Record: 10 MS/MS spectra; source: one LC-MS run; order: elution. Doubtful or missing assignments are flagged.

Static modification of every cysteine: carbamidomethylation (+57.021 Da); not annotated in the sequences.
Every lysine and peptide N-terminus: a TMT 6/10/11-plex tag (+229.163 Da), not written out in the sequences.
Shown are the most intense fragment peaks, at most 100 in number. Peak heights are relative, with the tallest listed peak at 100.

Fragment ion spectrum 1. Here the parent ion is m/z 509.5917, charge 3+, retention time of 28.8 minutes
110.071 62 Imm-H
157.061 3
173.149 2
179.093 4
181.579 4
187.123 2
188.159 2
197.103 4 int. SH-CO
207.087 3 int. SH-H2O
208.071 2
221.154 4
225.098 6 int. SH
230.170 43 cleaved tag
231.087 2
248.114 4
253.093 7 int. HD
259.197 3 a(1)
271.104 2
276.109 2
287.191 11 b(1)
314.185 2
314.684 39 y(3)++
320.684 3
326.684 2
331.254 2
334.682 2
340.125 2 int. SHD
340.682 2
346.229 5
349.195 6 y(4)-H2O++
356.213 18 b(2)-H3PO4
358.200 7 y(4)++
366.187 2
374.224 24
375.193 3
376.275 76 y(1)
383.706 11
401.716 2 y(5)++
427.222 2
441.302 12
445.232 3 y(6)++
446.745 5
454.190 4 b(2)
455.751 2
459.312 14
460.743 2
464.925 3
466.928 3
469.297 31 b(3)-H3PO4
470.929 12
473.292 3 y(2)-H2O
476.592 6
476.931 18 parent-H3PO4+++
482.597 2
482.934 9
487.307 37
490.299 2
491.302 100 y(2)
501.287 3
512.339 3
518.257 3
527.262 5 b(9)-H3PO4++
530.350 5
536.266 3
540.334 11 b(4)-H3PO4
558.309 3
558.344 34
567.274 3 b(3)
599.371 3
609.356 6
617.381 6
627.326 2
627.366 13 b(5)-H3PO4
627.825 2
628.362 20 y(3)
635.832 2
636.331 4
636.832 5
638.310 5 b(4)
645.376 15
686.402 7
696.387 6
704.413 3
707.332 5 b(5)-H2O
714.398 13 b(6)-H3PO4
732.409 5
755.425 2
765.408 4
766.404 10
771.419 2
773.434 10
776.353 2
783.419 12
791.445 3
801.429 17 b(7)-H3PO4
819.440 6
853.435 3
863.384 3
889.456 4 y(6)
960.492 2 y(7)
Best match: GS[Phospho]IASSSHDK, confident
Modifications: phosphorylation on S2; Elemental formula: C55[13C]8H106N15[15N]2O24P; Mass error: -0.7 ppm; Cleavages seen: 9 of 9; Organism: Plasmodium falciparum

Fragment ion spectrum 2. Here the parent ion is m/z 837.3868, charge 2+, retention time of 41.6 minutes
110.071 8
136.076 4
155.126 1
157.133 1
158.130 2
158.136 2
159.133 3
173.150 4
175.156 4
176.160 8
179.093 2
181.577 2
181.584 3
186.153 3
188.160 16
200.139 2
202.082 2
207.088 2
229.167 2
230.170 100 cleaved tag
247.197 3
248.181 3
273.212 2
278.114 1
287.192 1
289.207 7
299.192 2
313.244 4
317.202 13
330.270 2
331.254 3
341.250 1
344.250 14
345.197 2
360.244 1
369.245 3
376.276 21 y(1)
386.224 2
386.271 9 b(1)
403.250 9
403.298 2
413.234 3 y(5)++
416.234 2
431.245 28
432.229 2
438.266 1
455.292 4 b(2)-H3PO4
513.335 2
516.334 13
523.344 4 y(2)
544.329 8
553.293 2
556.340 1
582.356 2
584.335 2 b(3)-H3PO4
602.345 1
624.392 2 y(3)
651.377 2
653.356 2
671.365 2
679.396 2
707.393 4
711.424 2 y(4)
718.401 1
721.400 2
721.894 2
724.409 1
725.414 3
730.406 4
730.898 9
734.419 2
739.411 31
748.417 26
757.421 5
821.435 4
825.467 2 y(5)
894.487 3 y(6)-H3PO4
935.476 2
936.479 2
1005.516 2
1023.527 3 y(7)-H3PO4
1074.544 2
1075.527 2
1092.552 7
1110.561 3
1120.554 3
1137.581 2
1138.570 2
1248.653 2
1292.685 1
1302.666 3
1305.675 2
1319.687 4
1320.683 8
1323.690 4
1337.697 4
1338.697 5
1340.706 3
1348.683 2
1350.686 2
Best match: RS[Phospho]ES[Phospho]NSTFK, probable
Modifications: phosphorylation on S2 and phosphorylation on S4; Elemental formula: C59[13C]8H112N16[15N]2O27P2; Mass error: -2.3 ppm; Cleavages seen: 6 of 8; Organism: Plasmodium falciparum

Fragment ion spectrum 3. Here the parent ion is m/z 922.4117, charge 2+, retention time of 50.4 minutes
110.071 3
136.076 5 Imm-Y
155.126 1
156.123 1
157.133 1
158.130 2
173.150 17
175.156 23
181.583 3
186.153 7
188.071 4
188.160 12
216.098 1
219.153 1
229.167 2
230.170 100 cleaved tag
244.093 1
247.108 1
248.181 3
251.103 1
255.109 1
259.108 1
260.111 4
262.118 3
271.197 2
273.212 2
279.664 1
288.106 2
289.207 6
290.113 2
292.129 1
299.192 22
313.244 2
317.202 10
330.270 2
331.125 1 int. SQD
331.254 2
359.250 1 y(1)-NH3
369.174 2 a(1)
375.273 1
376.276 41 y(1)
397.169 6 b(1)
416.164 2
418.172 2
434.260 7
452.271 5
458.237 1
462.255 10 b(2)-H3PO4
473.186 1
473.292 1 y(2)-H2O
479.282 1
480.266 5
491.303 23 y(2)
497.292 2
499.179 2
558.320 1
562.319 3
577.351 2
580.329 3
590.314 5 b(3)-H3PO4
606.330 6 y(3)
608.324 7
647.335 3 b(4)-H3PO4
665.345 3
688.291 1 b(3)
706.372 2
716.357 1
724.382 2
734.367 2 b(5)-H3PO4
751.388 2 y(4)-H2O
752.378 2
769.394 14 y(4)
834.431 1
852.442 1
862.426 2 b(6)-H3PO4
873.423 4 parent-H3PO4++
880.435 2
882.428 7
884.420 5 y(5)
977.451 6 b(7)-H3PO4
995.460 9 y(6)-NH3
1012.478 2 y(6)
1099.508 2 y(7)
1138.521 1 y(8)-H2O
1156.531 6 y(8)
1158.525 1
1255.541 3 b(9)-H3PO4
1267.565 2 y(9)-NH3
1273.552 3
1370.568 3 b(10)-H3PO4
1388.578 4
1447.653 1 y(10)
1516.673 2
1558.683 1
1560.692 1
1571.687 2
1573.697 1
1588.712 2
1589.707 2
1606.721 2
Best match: S[Phospho]YQGSQDYDDK, confident
Modifications: phosphorylation on S1; Elemental formula: C70[13C]8H117N16[15N]2O31P; Mass error: +0.5 ppm; Cleavages seen: 9 of 10; Organism: Plasmodium falciparum

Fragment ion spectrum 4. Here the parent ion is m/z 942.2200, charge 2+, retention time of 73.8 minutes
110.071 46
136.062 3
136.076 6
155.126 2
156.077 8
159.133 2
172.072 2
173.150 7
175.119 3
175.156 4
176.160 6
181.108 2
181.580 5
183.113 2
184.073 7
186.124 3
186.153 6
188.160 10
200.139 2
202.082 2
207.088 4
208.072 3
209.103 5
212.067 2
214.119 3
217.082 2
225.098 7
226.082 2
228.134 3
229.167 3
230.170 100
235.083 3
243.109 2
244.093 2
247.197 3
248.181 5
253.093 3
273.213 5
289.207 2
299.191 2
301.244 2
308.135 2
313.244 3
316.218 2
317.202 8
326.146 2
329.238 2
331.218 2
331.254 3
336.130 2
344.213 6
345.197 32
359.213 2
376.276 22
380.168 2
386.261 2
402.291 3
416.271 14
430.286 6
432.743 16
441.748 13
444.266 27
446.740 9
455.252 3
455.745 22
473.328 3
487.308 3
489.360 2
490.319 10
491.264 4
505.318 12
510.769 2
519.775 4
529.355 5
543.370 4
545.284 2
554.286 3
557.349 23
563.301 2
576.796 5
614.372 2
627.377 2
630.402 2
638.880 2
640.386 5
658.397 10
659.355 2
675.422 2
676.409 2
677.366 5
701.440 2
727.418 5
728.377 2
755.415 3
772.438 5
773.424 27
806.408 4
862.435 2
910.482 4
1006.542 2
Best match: unknown

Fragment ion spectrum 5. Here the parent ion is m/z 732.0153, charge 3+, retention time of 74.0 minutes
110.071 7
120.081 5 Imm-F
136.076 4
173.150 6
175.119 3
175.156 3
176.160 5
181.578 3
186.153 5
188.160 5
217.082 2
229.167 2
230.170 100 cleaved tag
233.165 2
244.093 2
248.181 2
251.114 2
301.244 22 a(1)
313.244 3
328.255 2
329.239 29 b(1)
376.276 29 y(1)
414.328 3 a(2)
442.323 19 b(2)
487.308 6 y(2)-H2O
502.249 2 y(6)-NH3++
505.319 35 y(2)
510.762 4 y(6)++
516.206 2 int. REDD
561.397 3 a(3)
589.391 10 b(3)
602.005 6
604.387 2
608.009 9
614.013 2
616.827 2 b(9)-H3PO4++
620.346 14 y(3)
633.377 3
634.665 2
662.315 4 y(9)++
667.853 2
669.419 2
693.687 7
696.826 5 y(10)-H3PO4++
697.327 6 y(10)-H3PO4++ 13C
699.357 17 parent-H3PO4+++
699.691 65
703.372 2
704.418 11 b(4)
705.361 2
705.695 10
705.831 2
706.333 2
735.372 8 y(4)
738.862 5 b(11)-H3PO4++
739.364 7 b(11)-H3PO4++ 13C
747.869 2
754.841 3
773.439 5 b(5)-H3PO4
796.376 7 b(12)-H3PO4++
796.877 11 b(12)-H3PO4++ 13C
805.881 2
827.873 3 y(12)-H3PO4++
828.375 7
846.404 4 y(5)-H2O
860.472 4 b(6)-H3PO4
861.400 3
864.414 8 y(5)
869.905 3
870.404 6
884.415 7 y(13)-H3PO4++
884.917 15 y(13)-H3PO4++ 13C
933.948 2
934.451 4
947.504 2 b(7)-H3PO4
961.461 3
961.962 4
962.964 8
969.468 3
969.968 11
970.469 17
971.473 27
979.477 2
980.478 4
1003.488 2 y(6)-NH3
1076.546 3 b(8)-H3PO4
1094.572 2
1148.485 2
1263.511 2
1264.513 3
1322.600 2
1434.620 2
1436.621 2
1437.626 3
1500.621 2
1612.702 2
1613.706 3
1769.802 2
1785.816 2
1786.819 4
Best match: VLFDS[Phospho]SSEREDDEK, probable
Modifications: phosphorylation on S5; Elemental formula: C84[13C]8H147N20[15N]2O37P; Mass error: -0.2 ppm; Cleavages seen: 11 of 13; Organism: Plasmodium falciparum

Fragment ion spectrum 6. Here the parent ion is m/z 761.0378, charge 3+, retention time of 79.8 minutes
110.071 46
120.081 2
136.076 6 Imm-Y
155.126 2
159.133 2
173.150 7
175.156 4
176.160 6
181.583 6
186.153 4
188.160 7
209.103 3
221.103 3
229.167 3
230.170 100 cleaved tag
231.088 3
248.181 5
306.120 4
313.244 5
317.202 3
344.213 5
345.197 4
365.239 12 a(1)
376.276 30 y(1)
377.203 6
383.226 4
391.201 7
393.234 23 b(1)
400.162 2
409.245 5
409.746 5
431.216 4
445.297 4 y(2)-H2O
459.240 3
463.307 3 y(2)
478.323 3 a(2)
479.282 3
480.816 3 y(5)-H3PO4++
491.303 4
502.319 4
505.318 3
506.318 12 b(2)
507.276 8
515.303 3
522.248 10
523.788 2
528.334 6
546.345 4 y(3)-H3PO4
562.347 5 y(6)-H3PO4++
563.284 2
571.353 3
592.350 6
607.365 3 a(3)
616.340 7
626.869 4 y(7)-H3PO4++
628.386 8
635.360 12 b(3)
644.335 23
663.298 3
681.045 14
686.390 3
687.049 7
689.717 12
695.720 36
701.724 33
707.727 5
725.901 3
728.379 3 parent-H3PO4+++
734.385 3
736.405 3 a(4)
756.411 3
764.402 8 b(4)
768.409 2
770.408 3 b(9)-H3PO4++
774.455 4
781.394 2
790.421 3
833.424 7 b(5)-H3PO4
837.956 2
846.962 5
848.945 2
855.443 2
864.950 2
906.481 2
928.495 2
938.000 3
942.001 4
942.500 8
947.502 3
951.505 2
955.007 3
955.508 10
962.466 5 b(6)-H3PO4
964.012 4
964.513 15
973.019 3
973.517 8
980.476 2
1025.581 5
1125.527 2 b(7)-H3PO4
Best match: YLEES[Phospho]EYGKT[Phospho]SK, possible; else YLEES[Phospho]EYGKTS[Phospho]K, possible
Organism: Plasmodium falciparum

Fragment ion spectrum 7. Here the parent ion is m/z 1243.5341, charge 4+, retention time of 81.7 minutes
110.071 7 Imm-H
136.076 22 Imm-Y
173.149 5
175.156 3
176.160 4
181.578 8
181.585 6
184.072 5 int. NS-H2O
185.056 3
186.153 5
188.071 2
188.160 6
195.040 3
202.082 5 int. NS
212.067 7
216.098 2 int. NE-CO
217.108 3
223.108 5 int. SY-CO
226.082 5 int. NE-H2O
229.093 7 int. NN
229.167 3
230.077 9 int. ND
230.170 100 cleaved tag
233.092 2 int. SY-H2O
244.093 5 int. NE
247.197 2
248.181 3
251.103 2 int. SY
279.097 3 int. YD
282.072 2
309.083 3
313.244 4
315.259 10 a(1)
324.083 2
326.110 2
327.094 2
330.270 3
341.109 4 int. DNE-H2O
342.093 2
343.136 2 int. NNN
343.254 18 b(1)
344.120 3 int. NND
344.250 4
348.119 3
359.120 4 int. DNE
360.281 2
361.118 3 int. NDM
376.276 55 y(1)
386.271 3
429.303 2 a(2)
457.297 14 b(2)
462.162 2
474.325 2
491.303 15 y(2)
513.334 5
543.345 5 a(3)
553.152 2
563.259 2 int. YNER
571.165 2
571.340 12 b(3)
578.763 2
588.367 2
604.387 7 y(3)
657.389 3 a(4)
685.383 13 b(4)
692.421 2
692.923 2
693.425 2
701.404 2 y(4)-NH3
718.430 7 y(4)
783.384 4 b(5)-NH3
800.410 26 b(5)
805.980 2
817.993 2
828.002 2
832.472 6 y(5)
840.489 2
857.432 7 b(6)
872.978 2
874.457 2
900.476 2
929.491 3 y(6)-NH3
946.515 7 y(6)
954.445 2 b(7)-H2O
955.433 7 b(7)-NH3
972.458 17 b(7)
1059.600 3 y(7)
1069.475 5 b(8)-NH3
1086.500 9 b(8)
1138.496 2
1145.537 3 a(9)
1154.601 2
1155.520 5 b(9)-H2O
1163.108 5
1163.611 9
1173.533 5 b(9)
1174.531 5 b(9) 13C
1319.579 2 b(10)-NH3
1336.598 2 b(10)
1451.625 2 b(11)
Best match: LNNNDGDNSYDNENDMINNDYNERHS[Phospho]GNNSYINNNLDK, unlikely; else LNNNDGDNSYDNENDMINNDYNERHSGNNS[Phospho]YINNNLDK, unlikely; else LNNNDGDNSYDNENDMINNDY[Phospho]NERHSGNNSYINNNLDK, unlikely; else LNNNDGDNSYDNENDMINNDYNERHSGNNSY[Phospho]INNNLDK, unlikely
Organism: Plasmodium falciparum

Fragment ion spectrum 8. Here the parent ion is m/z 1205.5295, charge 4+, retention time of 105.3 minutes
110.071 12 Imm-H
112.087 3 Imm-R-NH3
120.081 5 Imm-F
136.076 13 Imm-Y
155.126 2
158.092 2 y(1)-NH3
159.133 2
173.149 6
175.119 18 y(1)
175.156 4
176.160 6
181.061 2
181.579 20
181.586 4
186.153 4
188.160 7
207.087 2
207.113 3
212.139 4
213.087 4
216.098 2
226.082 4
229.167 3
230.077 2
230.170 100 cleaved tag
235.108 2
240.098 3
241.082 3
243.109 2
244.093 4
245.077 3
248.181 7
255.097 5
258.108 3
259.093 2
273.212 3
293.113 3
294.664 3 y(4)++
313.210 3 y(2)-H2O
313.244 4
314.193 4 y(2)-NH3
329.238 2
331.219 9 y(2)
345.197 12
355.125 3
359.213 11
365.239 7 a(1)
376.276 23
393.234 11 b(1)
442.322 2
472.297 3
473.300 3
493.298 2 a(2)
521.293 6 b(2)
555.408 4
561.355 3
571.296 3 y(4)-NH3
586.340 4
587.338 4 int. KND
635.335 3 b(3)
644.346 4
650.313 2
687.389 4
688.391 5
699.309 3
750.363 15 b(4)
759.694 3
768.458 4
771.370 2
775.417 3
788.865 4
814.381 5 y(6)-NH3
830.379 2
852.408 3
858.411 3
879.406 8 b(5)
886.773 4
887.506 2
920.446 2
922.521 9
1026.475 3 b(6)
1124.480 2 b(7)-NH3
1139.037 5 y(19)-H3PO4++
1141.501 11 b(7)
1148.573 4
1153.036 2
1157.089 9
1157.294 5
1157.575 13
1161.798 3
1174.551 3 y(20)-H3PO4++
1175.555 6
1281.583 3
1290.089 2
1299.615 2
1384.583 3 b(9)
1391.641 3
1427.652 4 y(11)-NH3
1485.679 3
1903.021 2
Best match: YQNDEFDENVS[Phospho]HKNDAVGS[Phospho]IAYEMEQNEINEQERR, likely; else YQNDEFDENVS[Phospho]HKNDAVGSIAY[Phospho]EMEQNEINEQERR, unlikely; else YQNDEFDENVSHKNDAVGS[Phospho]IAY[Phospho]EMEQNEINEQERR, unlikely
Organism: Plasmodium falciparum

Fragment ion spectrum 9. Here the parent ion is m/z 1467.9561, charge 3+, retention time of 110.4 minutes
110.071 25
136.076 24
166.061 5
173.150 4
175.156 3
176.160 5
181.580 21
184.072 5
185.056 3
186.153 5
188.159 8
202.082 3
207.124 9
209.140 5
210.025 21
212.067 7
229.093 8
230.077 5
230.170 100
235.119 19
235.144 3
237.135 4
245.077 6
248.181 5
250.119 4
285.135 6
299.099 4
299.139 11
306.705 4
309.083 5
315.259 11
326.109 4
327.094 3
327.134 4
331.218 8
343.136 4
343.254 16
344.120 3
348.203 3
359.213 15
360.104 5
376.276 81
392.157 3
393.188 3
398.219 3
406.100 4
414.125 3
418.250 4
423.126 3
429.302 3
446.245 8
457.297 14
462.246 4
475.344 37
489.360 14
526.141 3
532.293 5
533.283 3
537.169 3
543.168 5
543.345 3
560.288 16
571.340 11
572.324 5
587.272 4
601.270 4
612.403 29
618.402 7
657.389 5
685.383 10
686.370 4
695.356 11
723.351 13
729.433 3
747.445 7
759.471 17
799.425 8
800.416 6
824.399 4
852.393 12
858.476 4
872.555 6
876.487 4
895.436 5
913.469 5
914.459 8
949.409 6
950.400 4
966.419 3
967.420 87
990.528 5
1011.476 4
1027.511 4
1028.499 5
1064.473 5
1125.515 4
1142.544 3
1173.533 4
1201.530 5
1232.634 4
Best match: unassigned

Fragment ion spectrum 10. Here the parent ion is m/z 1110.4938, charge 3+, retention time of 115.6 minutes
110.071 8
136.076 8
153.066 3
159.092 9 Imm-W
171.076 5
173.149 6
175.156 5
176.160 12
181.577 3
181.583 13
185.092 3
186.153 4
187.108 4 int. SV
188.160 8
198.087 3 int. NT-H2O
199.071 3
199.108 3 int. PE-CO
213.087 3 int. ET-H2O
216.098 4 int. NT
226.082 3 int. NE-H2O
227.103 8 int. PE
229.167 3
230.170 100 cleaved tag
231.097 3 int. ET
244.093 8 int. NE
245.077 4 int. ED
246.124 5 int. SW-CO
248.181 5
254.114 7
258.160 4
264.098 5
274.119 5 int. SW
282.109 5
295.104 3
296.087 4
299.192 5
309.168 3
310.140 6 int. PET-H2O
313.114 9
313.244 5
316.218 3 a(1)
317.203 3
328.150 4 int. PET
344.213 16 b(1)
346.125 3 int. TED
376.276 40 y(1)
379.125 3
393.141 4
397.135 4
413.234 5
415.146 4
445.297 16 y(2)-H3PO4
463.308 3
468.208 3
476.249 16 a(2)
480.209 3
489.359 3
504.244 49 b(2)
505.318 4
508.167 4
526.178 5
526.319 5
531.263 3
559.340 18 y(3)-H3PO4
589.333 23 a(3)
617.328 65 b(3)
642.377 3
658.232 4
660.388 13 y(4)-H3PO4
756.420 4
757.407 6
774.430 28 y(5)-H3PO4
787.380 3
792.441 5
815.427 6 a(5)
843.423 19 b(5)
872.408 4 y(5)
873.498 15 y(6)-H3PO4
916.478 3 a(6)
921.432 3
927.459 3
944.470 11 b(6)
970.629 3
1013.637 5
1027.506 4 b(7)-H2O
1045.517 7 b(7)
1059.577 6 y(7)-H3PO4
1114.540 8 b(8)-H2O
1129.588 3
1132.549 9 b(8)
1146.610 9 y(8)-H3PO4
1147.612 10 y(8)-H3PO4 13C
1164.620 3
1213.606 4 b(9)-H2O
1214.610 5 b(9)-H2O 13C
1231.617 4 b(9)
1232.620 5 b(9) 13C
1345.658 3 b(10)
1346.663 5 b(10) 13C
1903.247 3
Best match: NCLPETTSVNES[Phospho]TEDVSWVNTNS[Phospho]K, possible; else NCLPETTSVNEST[Phospho]EDVSWVNTNS[Phospho]K, unlikely
Organism: Plasmodium falciparum

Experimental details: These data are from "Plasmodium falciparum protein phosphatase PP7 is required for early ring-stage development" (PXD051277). Sample organism: Plasmodium falciparum 3D7. Sample details: strain: 3D7 DiCre PP7-HA:loxP; material: schizonts (saponin-lysed parasite pellet); medium: RPMI 1640 with Albumax II in human erythrocytes; extract: SMOAC phosphopeptide enrichment, basic reversed-phase fractionation; tmt channels: vehicle (DMSO) vs rapamycin-induced PP7 disruption, 5 each; fraction: fraction 4. Proteins were subjected to digestion with trypsin. Recorded with HCD fragmentation (instrument: Orbitrap Eclipse).